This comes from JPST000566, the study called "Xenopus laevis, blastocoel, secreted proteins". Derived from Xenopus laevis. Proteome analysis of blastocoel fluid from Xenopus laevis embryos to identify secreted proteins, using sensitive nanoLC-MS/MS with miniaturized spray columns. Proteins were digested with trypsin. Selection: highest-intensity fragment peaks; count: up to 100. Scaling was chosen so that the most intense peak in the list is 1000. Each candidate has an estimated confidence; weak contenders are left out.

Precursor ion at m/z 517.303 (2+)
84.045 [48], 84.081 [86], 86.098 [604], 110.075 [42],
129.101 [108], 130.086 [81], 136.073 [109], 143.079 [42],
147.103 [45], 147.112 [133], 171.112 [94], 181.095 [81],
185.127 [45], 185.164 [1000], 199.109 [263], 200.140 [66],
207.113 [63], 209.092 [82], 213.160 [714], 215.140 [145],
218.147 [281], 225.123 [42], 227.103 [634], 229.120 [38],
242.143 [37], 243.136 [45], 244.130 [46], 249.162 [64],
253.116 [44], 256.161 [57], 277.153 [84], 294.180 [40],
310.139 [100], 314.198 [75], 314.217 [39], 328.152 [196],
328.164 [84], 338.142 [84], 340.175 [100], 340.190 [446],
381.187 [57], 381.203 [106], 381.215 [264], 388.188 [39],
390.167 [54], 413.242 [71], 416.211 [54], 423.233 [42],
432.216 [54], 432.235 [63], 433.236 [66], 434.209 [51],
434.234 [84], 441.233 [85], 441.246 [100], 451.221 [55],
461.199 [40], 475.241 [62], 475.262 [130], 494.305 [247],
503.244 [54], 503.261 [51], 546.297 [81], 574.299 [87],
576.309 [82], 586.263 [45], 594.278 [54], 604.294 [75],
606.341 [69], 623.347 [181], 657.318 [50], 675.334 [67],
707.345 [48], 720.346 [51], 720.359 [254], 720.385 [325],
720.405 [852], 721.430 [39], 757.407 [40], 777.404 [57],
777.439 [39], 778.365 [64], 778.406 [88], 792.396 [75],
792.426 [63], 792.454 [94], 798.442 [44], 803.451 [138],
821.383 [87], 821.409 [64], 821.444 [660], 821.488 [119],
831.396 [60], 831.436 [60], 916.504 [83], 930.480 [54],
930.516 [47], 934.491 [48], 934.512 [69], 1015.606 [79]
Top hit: VLTPELYAK
Reliability: very strong
Formula: C49H80N10O14
Share of listed intensity explained: 49%
Backbone bonds with an ion: 8 of 8
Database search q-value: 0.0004
Neutral mass: 1032.591 Da
Order not shown by the fragments: none
Fragment matches:
147.11 y1
218.15 y2
381.22 y3
494.31 y4
623.35 y5
720.39 y6
821.44 y7
934.51 y8
213.16 b2
314.20 b3
129.10 y1-H2O
130.09 y1-NH3
200.14 y2-H2O
803.45 y7-H2O
916.50 y8-H2O
798.44 b7-H2O
185.16 a2
310.14 int. TPE-H2O
328.15 int. TPE
340.19 int. PEL
441.23 int. LTPE
503.24 int. PELY
84.05 immonium E-H2O
84.08 immonium K-NH3
86.10 immonium L/I
136.07 immonium Y